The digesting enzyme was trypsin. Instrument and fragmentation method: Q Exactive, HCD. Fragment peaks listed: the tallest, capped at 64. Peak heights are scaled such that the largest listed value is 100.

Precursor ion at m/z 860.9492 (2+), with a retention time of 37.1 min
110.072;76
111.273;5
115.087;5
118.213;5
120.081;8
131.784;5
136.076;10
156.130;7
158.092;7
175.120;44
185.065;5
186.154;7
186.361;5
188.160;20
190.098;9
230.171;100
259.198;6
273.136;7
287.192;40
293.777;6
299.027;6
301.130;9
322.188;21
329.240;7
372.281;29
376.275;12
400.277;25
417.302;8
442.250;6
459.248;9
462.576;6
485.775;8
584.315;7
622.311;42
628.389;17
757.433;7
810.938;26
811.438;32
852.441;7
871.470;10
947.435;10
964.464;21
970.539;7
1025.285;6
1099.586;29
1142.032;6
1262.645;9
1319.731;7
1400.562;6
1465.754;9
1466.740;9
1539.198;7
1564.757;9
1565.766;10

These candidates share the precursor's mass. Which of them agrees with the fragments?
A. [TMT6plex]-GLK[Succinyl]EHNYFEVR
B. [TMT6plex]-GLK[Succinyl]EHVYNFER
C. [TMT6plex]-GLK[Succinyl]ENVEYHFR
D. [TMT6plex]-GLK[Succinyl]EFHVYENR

Option C, [TMT6plex]-GLK[Succinyl]ENVEYHFR. The b and y ions that match come to 6 for A, 6 for B, 14 for C and 6 for D.

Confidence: highly likely
Peaks accounted for: 175.120 -> y1 | 322.188 -> y2 | 459.248 -> y3 | 622.311 -> y4 | 964.464 -> y7 | 287.192 -> b1 | 400.277 -> b2 | 628.389 -> b3 | 757.433 -> b4 | 871.470 -> b5 | 970.539 -> b6 | 485.775 -> b6²⁺ | 1099.586 -> b7 | 1262.645 -> b8 | 158.092 -> y1-NH3 | 947.435 -> y7-NH3 | 259.198 -> a1 | 372.281 -> a2 | 852.441 -> prec-NH3²⁺ | 273.136 -> int. YH-CO | 301.130 -> int. YH | 110.072 -> immonium H | 120.081 -> immonium F | 136.076 -> immonium Y | 230.171 -> intact tag